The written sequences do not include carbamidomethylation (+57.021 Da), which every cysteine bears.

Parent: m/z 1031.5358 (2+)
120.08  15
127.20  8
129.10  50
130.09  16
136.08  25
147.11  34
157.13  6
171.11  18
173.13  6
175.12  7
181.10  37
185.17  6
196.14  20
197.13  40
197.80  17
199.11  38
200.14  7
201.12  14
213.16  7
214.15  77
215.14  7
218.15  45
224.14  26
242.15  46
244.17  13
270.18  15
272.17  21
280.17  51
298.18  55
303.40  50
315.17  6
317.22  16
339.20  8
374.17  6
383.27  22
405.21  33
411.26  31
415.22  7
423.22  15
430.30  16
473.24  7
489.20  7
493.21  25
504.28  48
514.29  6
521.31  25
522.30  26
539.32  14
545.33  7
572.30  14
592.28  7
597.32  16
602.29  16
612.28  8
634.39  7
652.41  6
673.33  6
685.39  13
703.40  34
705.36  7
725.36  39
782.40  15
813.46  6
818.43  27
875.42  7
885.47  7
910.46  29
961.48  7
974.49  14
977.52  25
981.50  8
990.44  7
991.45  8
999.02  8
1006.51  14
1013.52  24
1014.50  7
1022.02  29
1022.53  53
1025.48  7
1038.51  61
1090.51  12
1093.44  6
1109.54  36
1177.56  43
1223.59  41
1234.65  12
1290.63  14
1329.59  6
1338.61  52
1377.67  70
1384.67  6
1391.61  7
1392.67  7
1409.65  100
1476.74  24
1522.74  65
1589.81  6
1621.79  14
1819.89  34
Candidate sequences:
- QLPTVIADNAGYDSADLVAK selected as M+1 (0.90)
Modified residues: none; Formula: C90H145N23O32; Theoretical neutral mass: 2060.0426 Da; Residues whose order the peaks leave open: Q1-L2, S14-A15
Peak identities:
ion	m/z
y1-H2O	129.10
y1-NH3	130.09
immonium Y	136.08
y1	147.11
internal-VA	171.11
internal-PT-H2O	181.10
internal-VI-CO	185.17
internal-PT	199.11
y2-H2O	200.14
y2-NH3	201.12
internal-VI	213.16
a2	214.15
y2	218.15
b2-H2O	224.14
b2	242.15
internal-PTV-H2O	280.17
internal-PTV	298.18
y3	317.22
b3	339.20
internal-LPTV	411.26
b4-NH3	423.22
y4	430.30
b5-H2O	521.31
b5-NH3	522.30
b5	539.32
y5	545.33
internal-PTVIAD	597.32
b6-H2O	634.39
b6	652.41
y7-H2O	685.39
y7	703.40
y8	818.43
y18^2	910.46
y9	981.50
b10-NH3	1006.51
precursor-H2O^2	1022.02
precursor-NH3^2	1022.53
y10	1038.51
y11	1109.54
y12	1223.59
y13	1338.61
y14	1409.65
y15	1522.74
y16	1621.79
y18	1819.89
Probably co-isolated: ISSGQLVSLSEQQLVDCAK/2 at m/z 1031.53, with b5 473.24, y4 493.21, y5 592.28, y6 705.36, y8 961.48, y10 1177.56, y11 1290.63, y12 1377.67, y13 1476.74

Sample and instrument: The peptides result from digestion with trypsin. Fragmentation mode: HCD.